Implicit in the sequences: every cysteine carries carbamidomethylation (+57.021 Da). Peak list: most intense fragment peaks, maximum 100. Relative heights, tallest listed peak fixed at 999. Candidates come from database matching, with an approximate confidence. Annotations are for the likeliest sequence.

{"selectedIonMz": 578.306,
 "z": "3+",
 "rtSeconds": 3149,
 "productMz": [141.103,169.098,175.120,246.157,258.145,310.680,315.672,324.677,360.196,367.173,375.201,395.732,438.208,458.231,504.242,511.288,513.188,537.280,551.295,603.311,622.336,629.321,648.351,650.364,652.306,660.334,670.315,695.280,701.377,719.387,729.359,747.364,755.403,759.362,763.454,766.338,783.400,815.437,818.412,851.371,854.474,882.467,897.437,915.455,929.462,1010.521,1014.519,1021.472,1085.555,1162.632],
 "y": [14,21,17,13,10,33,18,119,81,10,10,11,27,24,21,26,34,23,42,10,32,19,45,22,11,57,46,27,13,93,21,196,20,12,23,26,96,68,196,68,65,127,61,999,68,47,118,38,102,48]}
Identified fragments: 175.120 (y1); 246.157 (y2); 375.201 (y3); 504.242 (y4); 603.311 (y5); 660.334 (y6); 747.364 (y7); 915.455 (y9); 458.231 (y9²⁺); 1014.519 (y10); 1085.555 (y11); 169.098 (b2); 511.288 (b6); 648.351 (b7); 324.677 (b7²⁺); 719.387 (b8); 360.196 (b8²⁺); 729.359 (y7-H2O); 897.437 (y9-H2O); 315.672 (b7-H2O²⁺); 701.377 (b8-H2O); 141.103 (a2); 367.173 (int AASH)
Likeliest peptide: PAIAASHAVPASGVEEAR
Match confidence: 0.99
Elemental formula: C74H121N23O25; Calculated mass: 1731.8904 Da; Explained intensity: 63%; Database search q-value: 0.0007; Residues whose order the peaks leave open: P1-A2, I3-S6, P10-A11

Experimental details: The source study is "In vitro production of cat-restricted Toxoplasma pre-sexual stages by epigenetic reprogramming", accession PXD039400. The study's record names Homo sapiens and Toxoplasma gondii RH. Sample conditions: strain: RH AP2XII-1 mAID / AP2XI-2 mAID; material: infected human foreskin fibroblast cells; genotype: AP2XII-1 and AP2XI-2 conditional double knockdown (auxin-inducible degron); treatment: indole-3-acetic acid (AP2 depletion); time: 48 h; medium: DMEM with 10% fetal bovine serum. Protein cleavage by trypsin. Instrument = Q Exactive HF.